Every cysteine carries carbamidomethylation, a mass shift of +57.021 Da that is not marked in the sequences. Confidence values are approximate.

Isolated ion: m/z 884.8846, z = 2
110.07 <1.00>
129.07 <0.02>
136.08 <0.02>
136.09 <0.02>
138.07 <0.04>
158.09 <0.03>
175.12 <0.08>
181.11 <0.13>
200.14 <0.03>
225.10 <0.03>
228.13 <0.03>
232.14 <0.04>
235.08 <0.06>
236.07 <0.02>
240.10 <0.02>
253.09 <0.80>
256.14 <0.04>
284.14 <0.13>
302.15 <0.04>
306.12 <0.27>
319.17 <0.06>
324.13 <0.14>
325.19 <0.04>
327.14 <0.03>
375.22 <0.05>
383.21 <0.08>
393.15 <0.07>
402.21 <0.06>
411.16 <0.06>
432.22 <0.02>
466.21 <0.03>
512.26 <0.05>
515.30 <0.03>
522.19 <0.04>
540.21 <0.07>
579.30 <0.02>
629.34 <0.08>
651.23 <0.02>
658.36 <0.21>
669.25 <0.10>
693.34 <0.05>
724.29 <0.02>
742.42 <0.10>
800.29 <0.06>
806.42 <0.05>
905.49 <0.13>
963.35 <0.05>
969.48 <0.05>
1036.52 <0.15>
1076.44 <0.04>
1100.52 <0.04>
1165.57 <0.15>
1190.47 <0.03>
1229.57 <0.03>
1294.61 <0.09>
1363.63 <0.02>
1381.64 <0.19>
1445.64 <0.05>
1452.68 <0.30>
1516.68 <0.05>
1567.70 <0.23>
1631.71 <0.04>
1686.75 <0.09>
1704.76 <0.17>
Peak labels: 175.12 is y1 +R, 232.14 is y2 +G, 319.17 is y3 +S, 466.21 is y4 +M(+15.99), 579.30 is y5 +I, 693.34 is y6 +N, 806.42 is y7 +L, 969.48 is y8 +Y, 1100.52 is y9 +M, 1229.57 is y10 +E, 1445.64 is y12 +SE, 1516.68 is y13 +A, 1631.71 is y14 +D, 253.09 is b2 +HD, 324.13 is b3 +A, 411.16 is b4 +S, 540.21 is b5 +E, 669.25 is b6 +E, 800.29 is b7 +M, 963.35 is b8 +Y, 1076.44 is b9 +L, 1190.47 is b10 +N, 158.09 is y1-NH3, 302.15 is y3-NH3, 402.21 is y4-CH4SO, 515.30 is y5-CH4SO, 629.34 is y6-CH4SO, 742.42 is y7-CH4SO, 905.49 is y8-CH4SO, 1036.52 is y9-CH4SO, 1165.57 is y10-CH4SO, 1294.61 is y11-CH4SO, 1381.64 is y12-CH4SO, 1452.68 is y13-CH4SO, 1567.70 is y14-CH4SO, 235.08 is b2-H2O, 306.12 is b3-H2O, 393.15 is b4-H2O, 522.19 is b5-H2O, 651.23 is b6-H2O, 225.10 is a2, 200.14 is internal LN-CO, 228.13 is internal LN, 110.07 is Imm-H, 136.08 is Imm-Y
Candidate sequences:
1) HDASEEMYLNIM(+15.99)SGR [99%]
Modifications: oxidation on M12; Monoisotopic mass: 1767.7556 Da; Bonds covered: 14 of 14; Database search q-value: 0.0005; Measured neutral mass: 1767.755 Da

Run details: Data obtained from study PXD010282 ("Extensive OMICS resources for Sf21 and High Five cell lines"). Organisms in this study: Spodoptera frugiperda and Trichoplusia ni. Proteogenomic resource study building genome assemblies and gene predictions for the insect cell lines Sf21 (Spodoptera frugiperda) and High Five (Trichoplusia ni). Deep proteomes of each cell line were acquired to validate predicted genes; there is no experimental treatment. Sample conditions: strain: Sf21; material: cells; extract: tryptic peptides, high pH reversed-phase prefractionated; method: MaxQuant Andromeda peak list, HCD FTMS. enzyme=trypsin. Peaks come from MaxQuant's processed lists, in which most multiply charged fragments are given as 1+.